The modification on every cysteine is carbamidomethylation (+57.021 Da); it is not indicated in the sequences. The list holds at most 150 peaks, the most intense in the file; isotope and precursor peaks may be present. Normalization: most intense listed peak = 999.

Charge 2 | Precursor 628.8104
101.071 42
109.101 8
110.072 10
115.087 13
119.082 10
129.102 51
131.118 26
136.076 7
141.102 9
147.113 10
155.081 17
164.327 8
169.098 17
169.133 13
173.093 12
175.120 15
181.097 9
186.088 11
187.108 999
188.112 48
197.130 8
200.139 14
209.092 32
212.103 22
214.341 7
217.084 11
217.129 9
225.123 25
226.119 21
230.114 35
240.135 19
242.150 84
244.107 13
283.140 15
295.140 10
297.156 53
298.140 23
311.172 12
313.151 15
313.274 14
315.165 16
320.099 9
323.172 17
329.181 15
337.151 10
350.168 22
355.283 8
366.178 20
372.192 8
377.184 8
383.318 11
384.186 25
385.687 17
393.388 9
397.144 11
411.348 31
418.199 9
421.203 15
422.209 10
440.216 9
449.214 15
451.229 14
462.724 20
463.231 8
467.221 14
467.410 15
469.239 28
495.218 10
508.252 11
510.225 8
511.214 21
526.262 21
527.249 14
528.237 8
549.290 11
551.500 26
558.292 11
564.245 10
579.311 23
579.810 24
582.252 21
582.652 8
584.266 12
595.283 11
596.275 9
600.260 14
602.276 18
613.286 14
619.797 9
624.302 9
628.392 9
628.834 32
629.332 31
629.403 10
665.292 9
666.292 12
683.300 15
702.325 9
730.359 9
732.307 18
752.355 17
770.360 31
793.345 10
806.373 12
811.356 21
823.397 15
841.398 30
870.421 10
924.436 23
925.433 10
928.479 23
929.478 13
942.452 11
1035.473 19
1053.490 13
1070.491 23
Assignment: LQSESGPAATQPA
Confidence: secure
Runners-up: none
Modifications: none
Molecular formula: C52H85N15O21
Monoisotopic mass: 1255.6044 Da
Error: +1.4 ppm
Intensity explained: 60%
From protein: p-aminobenzoate N-oxygenase AurF family protein (C7S16_3132, A0AAW9D723)
Location: 276-288
Residues whose order the peaks leave open: L1-Q2, E4-G6, P12-A13
Marked peaks: y2 = 187.11; y3 = 315.17; y6 = 558.29; b2 = 242.15; b3 = 329.18; b6 = 602.28; b8 = 770.36; b9 = 841.40; b10 = 942.45; b11 = 1070.49; y2-H2O = 169.10; y3-H2O = 297.16; y3-NH3 = 298.14; y5-H2O = 469.24; b2-NH3 = 225.12; b3-H2O = 311.17; b4-H2O = 440.22; b5-H2O = 527.25; b5-NH3 = 528.24; b6-H2O = 584.27; b8-H2O = 752.36; b9-H2O = 823.40; b10-H2O = 924.44; b11-NH3 = 1053.49; parent-H2O(2+) = 619.80; internal-GP = 155.08; internal-AT = 173.09; internal-TQ-H2O = 212.10; internal-QP = 226.12; internal-TQ = 230.11; internal-PAA = 240.14; internal-SGPA = 313.15; immonium Q = 101.07; y2 iso1 = 188.11; b10-H2O iso1 = 925.43

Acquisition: Species in the dataset: Homo sapiens and Burkholderia thailandensis. The study applies BONCAT labelling (azidonorleucine incorporated through an engineered methionyl-tRNA synthetase, then biotin click chemistry and streptavidin enrichment) to Burkholderia thailandensis. It profiles the bacterial proteome during infection of A549 human lung epithelial cells and compares it with bacterial monoculture in LB. Input lysates and enriched eluates were analysed, with three biological replicates per condition for the quantitative comparison. Sample details: extract: total lysate (input); fraction: gel band 9. Proteolytic enzyme: trypsin. Instrument used: Q Exactive.